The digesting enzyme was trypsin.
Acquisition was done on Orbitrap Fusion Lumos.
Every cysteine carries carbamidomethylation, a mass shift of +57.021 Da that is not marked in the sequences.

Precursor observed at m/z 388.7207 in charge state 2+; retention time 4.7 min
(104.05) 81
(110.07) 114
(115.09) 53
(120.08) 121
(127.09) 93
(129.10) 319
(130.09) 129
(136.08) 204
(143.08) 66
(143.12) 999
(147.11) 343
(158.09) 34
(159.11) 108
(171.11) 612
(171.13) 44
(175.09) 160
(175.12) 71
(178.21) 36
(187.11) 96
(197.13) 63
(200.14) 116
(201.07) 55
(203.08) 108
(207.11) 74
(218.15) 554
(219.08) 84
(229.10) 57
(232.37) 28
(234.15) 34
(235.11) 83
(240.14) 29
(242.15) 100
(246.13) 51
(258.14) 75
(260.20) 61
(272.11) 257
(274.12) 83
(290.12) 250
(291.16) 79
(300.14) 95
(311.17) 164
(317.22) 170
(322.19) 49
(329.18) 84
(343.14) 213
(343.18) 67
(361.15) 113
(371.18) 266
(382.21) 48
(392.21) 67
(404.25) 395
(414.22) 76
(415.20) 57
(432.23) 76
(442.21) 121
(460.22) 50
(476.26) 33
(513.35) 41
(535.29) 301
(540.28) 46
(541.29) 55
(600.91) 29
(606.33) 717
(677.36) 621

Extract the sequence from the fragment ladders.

The precursor, m/z 388.7207 with charge state 2+, has neutral mass 775.427 Da.

y ladder, read from the C-terminal end, beginning with water plus a proton (19.018):
y1 147.11: +128.09 = K
y2 218.15: +71.04 = A
y3 317.22: +99.07 = V
y4 404.25: +87.03 = S
y5 535.29: +131.04 = M
y6 606.33: +71.04 = A
y7 677.36: +71.03 = A
What is left from the last y ion to MH+: 99.07 = V

b series from the N-terminal end, starting value H+ (1.007):
b2 171.11: +170.10 = perhaps A + V, or G + L/I (order unknown)
b3 242.15: +71.04 = A
b5 460.22: +218.07 = perhaps A + M(+15.99), or M + S (order unknown)
Step from the final b ion to the whole peptide (MH+ - H2O): 298.20 = a gap, left open

Match = VAAMSVAK, mass (calc.) = 775.426 Da.

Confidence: confident, 99%
Fragment annotation:
- 147.11: y1
- 218.15: y2
- 317.22: y3
- 404.25: y4
- 535.29: y5
- 606.33: y6
- 677.36: y7
- 171.11: b2
- 242.15: b3
- 460.22: b5
- 129.10: y1-H2O
- 130.09: y1-NH3
- 200.14: y2-H2O
- 442.21: b5-H2O
- 143.12: a2
- 432.23: a5
- 115.09: internal-AA-CO
- 143.08: internal-AA
- 159.11: internal-SV-CO
- 175.09: internal-AM-CO
- 187.11: internal-SV
- 201.07: internal-MS-H2O
- 203.08: internal-AM
- 219.08: internal-MS
- 240.14: internal-SVA-H2O
- 258.14: internal-SVA
- 272.11: internal-AMS-H2O
- 274.12: internal-AAM
- 290.12: internal-AMS
- 104.05: immonium M